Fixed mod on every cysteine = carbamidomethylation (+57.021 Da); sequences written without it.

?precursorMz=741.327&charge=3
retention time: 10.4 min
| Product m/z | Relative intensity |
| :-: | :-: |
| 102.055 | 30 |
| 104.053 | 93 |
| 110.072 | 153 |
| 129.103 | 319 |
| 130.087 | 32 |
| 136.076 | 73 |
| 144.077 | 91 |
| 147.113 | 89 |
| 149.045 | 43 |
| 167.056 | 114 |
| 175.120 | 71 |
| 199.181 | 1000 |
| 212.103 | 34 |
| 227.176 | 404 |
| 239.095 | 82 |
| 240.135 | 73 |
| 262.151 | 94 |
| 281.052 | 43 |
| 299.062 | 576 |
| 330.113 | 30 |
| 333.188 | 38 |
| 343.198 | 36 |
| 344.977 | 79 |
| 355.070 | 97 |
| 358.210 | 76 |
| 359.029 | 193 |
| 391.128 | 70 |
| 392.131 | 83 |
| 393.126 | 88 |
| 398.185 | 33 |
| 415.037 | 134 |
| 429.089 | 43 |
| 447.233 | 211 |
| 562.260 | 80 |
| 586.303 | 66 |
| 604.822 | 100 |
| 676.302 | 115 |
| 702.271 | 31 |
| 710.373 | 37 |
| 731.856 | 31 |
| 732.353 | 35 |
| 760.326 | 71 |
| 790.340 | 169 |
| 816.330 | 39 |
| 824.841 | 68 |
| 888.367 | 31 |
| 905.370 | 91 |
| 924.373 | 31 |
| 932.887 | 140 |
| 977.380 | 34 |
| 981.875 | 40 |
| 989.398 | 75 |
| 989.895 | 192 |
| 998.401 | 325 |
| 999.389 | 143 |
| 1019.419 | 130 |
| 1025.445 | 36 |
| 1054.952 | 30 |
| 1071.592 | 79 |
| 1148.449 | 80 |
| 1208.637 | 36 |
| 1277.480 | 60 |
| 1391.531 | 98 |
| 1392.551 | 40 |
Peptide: IIMSEEKNEENDNNDNASR
Confidence: very strong, 99%
Modifications: none
Molecular formula: C86H140N28O39S
Theoretical neutral mass: 2220.9553 Da
Share of listed intensity explained: 54%
Bond coverage: 17 of 18
Observed mass: 2220.959 Da
Order not fixed by the main ion series: S4-E5
Peak identities: 102.055 (imm. E), 104.053 (imm. M), 175.120 (y1), 199.181 (a2), 227.176 (b2), 262.151 (y2), 333.188 (y3), 358.210 (b3), 447.233 (y4), 562.260 (y5), 676.302 (y6), 760.326 (y13++), 790.340 (y7), 816.330 (y14-NH3++), 824.841 (y14++), 888.367 (b15++), 905.370 (y8), 924.373 (y16-NH3++), 932.887 (y16++), 989.398 (y17-H2O++), 989.895 (y17-NH3++), 998.401 (y17++), 1019.419 (y9), 1054.952 (y18++), 1148.449 (y10), 1277.480 (y11), 1391.531 (y12)

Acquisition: Sample species: Plasmodium falciparum 3D7. Sample conditions: strain: 3D7; material: gametocytes; extract: acid-extracted histones, in-gel digest. Enzymatic digestion was performed using trypsin. Analysis was carried out on Q Exactive Plus.